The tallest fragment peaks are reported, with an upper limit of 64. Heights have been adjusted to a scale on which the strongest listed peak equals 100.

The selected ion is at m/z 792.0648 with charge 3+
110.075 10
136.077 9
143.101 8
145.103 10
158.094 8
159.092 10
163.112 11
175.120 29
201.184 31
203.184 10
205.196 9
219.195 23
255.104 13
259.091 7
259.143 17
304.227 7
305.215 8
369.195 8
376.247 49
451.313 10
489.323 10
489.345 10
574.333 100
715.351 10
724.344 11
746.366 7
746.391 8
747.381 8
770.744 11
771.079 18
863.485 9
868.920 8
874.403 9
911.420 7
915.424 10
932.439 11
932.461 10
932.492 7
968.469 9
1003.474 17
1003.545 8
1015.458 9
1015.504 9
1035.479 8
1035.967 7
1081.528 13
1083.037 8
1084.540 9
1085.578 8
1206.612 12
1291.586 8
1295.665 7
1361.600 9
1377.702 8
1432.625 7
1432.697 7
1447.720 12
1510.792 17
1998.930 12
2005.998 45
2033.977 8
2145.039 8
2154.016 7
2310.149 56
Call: [iTRAQ8plex]-AITSADRFEM[Oxidation]WGDGLQTR
Confidence: 0.90
Other possibilities: n/a
Modified residues: an iTRAQ 8-plex tag on the N-terminus and oxidation on M10; Elemental formula: C95[13C]7H160N29[15N]O33S; Theoretical neutral mass: 2373.1690 Da; Matched intensity: 34%; Bond coverage: 7 of 17; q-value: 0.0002; Protein: NAD-dependent epimerase/dehydratase domain-containing protein (Ahy_A06g027525, A0A445CNY6); Position in protein: 225-242; Observed mass: 2373.173 Da; Stretches of unproven order: I2-D6, R7-E9, G12-D13, G14-T17
Peak identities:
* 574.333 = y5
* 376.247 = b1
* 175.120 = y1
* 259.143 = y2-NH3
* 1447.720 = y12-CH4SO
* 1998.930 = y17
* 159.092 = immonium W
* 932.461 = y8
* 915.424 = y8-NH3
* 863.485 = b6
* 1015.504 = y9-CH4SO
* 746.391 = y7
* 305.215 = whole tag
* 158.094 = y1-NH3
* 1295.665 = b9

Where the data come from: Source organism: Arachis hypogaea. Conditions of this sample: run type: fraction series; material: shell; extract: high-pH reversed-phase peptide fraction; itraq channels: mixed treatment conditions. Proteolytic enzyme: trypsin. Instrument of acquisition: TripleTOF 5600.